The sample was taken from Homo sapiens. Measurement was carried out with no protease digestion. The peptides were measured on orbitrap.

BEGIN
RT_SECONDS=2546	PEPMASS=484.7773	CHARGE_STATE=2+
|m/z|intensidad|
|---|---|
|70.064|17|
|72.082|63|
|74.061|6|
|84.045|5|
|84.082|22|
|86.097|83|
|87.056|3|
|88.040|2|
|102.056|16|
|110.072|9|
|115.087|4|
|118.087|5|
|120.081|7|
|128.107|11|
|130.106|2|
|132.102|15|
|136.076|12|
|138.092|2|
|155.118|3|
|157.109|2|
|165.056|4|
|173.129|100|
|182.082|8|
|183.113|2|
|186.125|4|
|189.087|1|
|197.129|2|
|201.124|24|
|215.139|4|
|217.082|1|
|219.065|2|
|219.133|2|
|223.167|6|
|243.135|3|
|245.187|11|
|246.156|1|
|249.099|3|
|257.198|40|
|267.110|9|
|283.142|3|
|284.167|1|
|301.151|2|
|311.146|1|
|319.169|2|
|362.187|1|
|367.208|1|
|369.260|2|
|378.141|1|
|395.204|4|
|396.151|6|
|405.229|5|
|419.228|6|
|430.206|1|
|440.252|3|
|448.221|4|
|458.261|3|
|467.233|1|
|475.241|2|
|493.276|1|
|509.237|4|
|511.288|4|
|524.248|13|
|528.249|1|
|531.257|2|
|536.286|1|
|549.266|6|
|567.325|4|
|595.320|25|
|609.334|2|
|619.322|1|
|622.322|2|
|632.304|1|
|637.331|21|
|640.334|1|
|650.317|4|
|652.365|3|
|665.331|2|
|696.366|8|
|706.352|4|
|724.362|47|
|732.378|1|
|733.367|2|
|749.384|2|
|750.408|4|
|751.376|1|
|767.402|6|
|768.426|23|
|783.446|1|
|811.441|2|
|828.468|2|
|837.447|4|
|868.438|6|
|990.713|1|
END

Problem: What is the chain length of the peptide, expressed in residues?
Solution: Residues: 8.

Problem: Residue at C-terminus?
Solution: Leucine or isoleucine [L/I].

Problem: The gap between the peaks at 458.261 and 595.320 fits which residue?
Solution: Spacing 137.059 -> histidine (H), residue mass 137.059.

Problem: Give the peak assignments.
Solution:
132.10 y1+
245.19 y2+
511.29 y4+
640.33 y5+
768.43 y6+
201.12 b2+
458.26 b4+
595.32 b5+
724.36 b6+
837.45 b7+
419.23 b7++
493.28 y4-H2O+
622.32 y5-H2O+
750.41 y6-H2O+
183.11 b2-H2O+
440.25 b4-H2O+
706.35 b6-H2O+
173.13 a2+
567.33 a5+
696.37 a6+
215.14 internal EL-CO
243.14 internal EL
249.10 internal EH-H2O
267.11 internal EH
378.14 internal EHE-H2O
395.20 internal KEH
396.15 internal EHE
509.24 internal EHEL
524.25 internal KEHE
84.05 E-H2O immonium
84.08 K-NH3 immonium
86.10 L/I immonium
102.06 E immonium
110.07 H immonium

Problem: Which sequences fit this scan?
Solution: SLKEHELL (0.99)